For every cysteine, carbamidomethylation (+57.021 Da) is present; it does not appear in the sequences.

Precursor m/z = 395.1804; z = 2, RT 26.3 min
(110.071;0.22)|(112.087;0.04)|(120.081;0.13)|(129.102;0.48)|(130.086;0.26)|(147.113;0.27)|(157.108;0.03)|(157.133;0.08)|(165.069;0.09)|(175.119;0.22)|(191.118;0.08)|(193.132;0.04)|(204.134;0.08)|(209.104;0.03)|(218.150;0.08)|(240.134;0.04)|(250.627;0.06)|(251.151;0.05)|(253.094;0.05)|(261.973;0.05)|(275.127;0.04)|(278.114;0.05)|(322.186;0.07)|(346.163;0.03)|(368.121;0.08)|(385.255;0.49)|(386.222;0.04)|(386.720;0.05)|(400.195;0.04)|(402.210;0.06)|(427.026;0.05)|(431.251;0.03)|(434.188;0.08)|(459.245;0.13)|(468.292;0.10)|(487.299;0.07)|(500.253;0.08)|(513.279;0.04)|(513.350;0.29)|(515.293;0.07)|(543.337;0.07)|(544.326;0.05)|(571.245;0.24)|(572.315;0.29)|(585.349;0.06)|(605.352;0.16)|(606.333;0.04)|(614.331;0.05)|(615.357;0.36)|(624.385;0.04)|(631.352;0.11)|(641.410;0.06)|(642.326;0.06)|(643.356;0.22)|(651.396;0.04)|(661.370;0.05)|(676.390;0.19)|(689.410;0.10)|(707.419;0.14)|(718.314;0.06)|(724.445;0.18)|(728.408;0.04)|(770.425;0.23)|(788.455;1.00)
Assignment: AFHDDGK
Confidence in the match: 98%
Modified residues: none
Molecular formula: C34H48N10O12
Precursor error: +1.2 ppm
Share of listed intensity explained: 24%
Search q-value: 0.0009
Specificity: one end was not made by the enzyme
Order taken from the database: none
Fragment matches:
m/z 110.071: Imm-H
m/z 120.081: Imm-F
m/z 129.102: y1-H2O
m/z 130.086: y1-NH3
m/z 147.113: y1
m/z 191.118: a2
m/z 204.134: y2
m/z 434.188: y4
m/z 571.245: y5
m/z 718.314: y6

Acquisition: Digest: trypsin. MS used: Orbitrap Exploris 480.